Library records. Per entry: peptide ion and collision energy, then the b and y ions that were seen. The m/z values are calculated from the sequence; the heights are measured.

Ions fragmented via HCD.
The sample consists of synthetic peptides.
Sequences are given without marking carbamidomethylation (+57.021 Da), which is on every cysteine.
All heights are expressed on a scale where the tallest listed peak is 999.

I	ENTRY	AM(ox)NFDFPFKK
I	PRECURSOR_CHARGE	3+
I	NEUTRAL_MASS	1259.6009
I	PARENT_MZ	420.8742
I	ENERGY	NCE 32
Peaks
147.113/228 "y1"
219.080/330 "b2"
260.168/357 "y4^2+"
275.208/441 "y2"
333.123/172 "b3"
333.702/140 "y5^2+"
422.276/354 "y3"
464.750/46 "y7^2+"
480.191/120 "b4"
519.329/999 "y4"
521.771/17 "y8^2+"
595.218/140 "b5"
666.397/195 "y5"
781.424/171 "y6"
928.493/62 "y7"
END

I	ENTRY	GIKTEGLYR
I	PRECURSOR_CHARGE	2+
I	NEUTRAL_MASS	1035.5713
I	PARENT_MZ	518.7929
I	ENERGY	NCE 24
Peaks
171.113/52 "b2"
175.119/41 "y1"
299.208/61 "b3"
338.182/25 "y2"
400.255/90 "b4"
433.740/999 "y7^2+"
451.266/13 "y3"
490.282/53 "y8^2+"
508.288/204 "y4"
529.298/87 "b5"
586.320/7 "b6"
637.330/199 "y5"
699.404/15 "b7"
738.378/675 "y6"
862.467/15 "b8"
866.473/184 "y7"
END

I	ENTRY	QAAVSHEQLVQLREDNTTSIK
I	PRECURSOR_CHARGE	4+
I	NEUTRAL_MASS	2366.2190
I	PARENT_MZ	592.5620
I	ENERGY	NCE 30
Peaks
147.113/252 "y1"
200.103/62 "b2"
260.197/89 "y2"
271.140/35 "b3"
347.229/65 "y3"
448.277/39 "y4"
468.588/11 "y12^3+"
532.273/38 "y9^2+"
532.280/38 "b10^2+"
588.815/619 "y10^2+"
637.669/260 "y16^3+"
652.844/507 "y11^2+"
652.852/507 "b12^2+"
663.367/65 "y6"
666.680/999 "y17^3+"
699.703/306 "y18^3+"
702.378/401 "y12^2+"
723.382/516 "y19^3+"
747.061/121 "y20^3+"
758.920/303 "y13^2+"
778.394/17 "y7"
822.949/301 "y14^2+"
887.471/425 "y15^2+"
956.000/40 "y16^2+"
999.516/55 "y17^2+"
END

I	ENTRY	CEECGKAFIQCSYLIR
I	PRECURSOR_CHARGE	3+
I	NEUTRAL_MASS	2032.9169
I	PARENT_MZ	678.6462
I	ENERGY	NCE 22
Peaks
175.119/122 "y1"
288.203/32 "y2"
290.081/265 "b2"
401.287/99 "y3"
406.210/53 "y6^2+"
419.123/171 "b3"
470.239/154 "y7^2+"
491.691/170 "b8^2+"
526.781/106 "y8^2+"
548.234/196 "b9^2+"
564.350/106 "y4"
579.154/26 "b4"
600.316/23 "y9^2+"
612.263/272 "b10^2+"
651.382/192 "y5"
692.278/138 "b11^2+"
728.392/259 "y12^2+"
735.794/40 "b12^2+"
808.408/390 "y13^2+"
811.413/506 "y6"
872.929/999 "y14^2+"
930.410/30 "b15^2+"
937.450/67 "y15^2+"
939.472/452 "y7"
982.376/213 "b8"
1052.556/36 "y8"
1095.460/145 "b9"
END

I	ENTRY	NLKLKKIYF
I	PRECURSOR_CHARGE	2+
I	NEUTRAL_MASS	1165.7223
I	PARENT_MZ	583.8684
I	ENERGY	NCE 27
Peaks
166.086/507 "y1"
228.134/189 "b2"
329.150/599 "y2"
419.797/108 "b7^2+"
469.313/163 "b4"
470.305/468 "y7^2+"
501.329/999 "b8^2+"
526.847/223 "y8^2+"
570.329/98 "y4"
698.424/205 "y5"
725.503/132 "b6"
811.508/425 "y6"
838.587/447 "b7"
939.603/424 "y7"
END

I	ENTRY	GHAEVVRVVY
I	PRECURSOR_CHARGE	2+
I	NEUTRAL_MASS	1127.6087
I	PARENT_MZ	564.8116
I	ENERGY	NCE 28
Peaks
182.081/130 "y1"
195.088/726 "b2"
266.125/227 "b3"
281.150/23 "y2"
375.206/78 "b7^2+"
395.167/103 "b4"
424.741/219 "b8^2+"
474.275/361 "b9^2+"
494.236/71 "b5"
536.301/184 "y9^2+"
593.304/26 "b6"
635.388/144 "y5"
734.456/165 "y6"
749.405/21 "b7"
848.474/57 "b8"
863.499/393 "y7"
934.536/999 "y8"
947.542/57 "b9"
END